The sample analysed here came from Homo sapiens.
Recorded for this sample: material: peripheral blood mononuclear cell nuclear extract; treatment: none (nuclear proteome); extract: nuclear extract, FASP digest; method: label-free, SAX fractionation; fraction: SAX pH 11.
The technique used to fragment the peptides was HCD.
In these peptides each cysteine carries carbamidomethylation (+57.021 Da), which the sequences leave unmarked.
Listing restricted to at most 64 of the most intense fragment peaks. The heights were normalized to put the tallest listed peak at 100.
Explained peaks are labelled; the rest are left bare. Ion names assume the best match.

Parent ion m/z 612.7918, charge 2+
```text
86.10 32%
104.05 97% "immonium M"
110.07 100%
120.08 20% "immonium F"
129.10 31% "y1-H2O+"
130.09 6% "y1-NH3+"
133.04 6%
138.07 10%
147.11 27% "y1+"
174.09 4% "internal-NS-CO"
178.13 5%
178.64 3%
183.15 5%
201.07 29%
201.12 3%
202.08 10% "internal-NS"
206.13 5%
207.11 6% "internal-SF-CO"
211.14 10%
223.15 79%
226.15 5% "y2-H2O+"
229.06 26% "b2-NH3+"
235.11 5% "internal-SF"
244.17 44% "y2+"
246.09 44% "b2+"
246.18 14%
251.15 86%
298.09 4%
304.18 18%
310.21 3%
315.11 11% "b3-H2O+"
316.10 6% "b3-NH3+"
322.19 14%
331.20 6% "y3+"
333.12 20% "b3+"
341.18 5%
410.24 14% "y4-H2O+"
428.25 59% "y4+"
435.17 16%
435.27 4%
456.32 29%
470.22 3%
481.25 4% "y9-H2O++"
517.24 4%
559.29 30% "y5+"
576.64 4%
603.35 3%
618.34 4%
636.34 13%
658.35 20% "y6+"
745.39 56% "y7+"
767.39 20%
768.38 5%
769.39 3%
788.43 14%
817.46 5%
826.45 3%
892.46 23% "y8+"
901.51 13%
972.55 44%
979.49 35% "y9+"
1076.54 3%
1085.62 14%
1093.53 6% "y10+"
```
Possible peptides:
  MNSFSVMPSPK - 99%
Mods: none
Formula: C53H85N13O16S2
Theoretical neutral mass: 1223.5679 Da
Mass error: +1.0 ppm
Protein's organism: Homo sapiens
Measured neutral mass: 1223.569 Da